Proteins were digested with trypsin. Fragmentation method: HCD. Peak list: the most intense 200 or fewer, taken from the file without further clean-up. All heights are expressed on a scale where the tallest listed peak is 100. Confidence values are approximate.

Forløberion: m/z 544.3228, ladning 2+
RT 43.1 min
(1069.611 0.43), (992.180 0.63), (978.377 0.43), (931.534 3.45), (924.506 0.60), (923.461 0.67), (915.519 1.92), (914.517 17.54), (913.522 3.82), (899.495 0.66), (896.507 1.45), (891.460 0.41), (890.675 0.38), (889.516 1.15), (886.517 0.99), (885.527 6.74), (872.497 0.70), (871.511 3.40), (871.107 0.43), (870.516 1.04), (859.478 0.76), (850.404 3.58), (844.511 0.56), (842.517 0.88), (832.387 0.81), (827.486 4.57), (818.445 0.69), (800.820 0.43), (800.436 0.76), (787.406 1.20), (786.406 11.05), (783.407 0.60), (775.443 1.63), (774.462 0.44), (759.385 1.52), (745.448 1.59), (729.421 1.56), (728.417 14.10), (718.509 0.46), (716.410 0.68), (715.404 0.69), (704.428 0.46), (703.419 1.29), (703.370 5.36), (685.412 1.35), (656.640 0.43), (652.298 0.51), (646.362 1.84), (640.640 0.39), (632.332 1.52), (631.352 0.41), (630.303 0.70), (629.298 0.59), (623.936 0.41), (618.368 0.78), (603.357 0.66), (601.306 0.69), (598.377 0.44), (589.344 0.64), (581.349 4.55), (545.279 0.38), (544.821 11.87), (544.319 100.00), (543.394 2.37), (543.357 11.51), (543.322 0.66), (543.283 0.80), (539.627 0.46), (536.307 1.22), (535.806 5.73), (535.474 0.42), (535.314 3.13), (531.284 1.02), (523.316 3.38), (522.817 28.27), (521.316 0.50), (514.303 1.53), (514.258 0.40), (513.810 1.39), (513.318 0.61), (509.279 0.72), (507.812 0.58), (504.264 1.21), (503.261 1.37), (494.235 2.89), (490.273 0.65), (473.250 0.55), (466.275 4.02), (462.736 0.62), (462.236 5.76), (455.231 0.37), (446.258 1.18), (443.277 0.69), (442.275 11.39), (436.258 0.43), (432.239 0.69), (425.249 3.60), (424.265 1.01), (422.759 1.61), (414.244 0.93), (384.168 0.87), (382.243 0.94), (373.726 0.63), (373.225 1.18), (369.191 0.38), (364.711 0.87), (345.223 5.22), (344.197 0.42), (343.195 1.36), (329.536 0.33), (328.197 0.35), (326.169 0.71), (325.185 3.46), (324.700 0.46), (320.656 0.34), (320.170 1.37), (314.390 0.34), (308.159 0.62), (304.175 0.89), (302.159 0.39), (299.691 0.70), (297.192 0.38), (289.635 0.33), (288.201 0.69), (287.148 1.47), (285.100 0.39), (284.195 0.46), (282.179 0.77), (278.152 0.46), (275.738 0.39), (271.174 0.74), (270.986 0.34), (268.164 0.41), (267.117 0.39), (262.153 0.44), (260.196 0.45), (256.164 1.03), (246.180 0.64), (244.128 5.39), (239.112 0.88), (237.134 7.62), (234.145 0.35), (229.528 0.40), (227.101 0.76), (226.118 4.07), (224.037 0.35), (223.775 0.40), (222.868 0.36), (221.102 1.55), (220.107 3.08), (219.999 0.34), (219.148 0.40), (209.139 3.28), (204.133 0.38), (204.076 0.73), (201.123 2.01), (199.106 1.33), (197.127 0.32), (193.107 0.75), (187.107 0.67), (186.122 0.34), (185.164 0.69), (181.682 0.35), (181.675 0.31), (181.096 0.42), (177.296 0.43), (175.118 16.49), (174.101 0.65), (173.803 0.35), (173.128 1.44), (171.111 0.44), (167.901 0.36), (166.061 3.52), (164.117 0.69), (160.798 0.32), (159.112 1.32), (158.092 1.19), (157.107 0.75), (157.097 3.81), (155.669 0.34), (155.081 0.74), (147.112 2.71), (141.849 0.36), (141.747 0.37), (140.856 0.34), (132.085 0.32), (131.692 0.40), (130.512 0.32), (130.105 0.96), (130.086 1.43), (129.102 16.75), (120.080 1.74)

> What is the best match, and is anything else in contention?
(carb)-ISVFRPGLR
Assignment confidence: almost certain, 99%

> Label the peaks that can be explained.
y1+ 175.118
y2+ 288.201
y3+ 345.223
y4+ 442.275
y5+ 598.377
y5++ 299.691
y6+ 745.448
y6++ 373.225
y7+ 844.511
y7++ 422.759
y8+ 931.534
y8++ 466.275
b1+ 157.097
b2+ 244.128
b3+ 343.195
b5+ 646.362
b7+ 800.436
b8+ 913.522
y1-H2O+ 157.107
y1-NH3+ 158.092
y2-NH3+ 271.174
y3-NH3+ 328.197
y4-H2O+ 424.265
y4-NH3+ 425.249
y5-NH3+ 581.349
y6-NH3+ 728.417
y6-NH3++ 364.711
y7-NH3+ 827.486
y7-NH3++ 414.244
y8-NH3+ 914.517
b2-H2O+ 226.118
b3-H2O+ 325.185
b7-NH3+ 783.407
a1+ 129.102
a5+ 618.368
a8+ 885.527
p-H2O++ 535.314
p-NH3++ 535.806
p++ 544.319
internal PG 155.081
internal SV-CO 159.112
internal GL 171.111
internal SV 187.107
internal PGL 268.164
internal FR 304.175
internal SVFR 490.273
immonium F 120.080
a1+ iso1 130.105
b3+ iso1 344.197
y6++ iso1 373.726
y4+ iso1 443.277
p-NH3++ iso1 536.307
p++ iso1 544.821
y6-NH3+ iso1 729.421
y8-NH3+ iso1 915.519

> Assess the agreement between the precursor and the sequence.
Computed m/z 544.3222, giving +1.1 ppm error.

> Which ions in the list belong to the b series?
b1, b2, b3, b5, b7 and b8.